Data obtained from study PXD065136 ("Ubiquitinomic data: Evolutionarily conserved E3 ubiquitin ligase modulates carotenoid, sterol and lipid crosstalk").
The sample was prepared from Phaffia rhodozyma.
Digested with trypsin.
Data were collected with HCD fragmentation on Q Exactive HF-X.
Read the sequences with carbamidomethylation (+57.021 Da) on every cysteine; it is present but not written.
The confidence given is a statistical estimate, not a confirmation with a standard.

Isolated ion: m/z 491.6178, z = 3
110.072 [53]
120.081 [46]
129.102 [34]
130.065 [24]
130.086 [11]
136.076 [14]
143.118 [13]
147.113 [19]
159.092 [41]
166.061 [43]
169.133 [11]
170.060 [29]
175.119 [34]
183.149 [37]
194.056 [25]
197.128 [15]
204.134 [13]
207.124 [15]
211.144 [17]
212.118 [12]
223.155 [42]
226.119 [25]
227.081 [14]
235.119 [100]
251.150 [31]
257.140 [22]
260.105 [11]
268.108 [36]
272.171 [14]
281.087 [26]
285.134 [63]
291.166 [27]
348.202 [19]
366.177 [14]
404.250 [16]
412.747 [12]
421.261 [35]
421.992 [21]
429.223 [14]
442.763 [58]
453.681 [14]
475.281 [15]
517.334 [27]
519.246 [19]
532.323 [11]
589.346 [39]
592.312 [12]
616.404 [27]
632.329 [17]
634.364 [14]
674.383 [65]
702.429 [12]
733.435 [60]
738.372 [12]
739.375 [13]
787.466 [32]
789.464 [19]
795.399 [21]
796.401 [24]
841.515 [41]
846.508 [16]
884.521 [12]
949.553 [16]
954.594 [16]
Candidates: {"FHPHLPQVLLSGK": "99%"}
Modifications: none
Formula: C70H109N19O16
Monoisotopic mass: 1471.8300 Da
Mass error: +1.1 ppm
Backbone bonds with an ion: 9 of 12
Taxon: Phaffia rhodozyma
Neutral mass: 1471.832 Da
Fragment annotation:
110.072,H immonium
120.081,F immonium
129.102,y_1-18
130.086,y_1-17
147.113,y_1
204.134,y_2
257.140,a_2
285.134,b_2
291.166,y_3
348.202,int PHL
404.250,y_4
412.747,y_8-17(2+)
421.261,y_8(2+)
429.223,b_7(2+)
517.334,y_5
519.246,b_4
616.404,y_6
632.329,b_5
841.515,y_8
954.594,y_9